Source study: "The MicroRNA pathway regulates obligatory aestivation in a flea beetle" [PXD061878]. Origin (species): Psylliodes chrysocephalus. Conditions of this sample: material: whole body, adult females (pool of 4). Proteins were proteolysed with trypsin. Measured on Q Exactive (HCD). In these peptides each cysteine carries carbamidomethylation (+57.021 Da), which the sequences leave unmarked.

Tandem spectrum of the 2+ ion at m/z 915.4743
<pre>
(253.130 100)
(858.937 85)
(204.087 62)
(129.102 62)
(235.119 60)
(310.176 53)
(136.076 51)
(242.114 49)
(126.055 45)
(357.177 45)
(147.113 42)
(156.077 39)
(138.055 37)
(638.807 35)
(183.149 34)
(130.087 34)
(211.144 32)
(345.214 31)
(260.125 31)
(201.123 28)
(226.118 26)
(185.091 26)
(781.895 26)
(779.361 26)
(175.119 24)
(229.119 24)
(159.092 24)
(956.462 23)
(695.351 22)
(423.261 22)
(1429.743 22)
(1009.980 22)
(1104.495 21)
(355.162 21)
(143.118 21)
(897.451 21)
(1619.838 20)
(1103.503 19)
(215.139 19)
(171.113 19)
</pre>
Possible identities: {"LPGPDGDEEIAVTIIYK": "90%"}
PTMs: none; Chemical formula: C83H132N18O28; Monoisotopic mass: 1828.9458 Da; Intensity explained: 31%
Fragment ions: 147.113 = y_1, 310.176 = y_2, 423.261 = y_3, 781.895 = y_14^2+, 858.937 = y_16^2+, 211.144 = b_2, 129.102 = y_1-H2O, 130.087 = y_1-NH3, 183.149 = a_2, 136.076 = immonium Y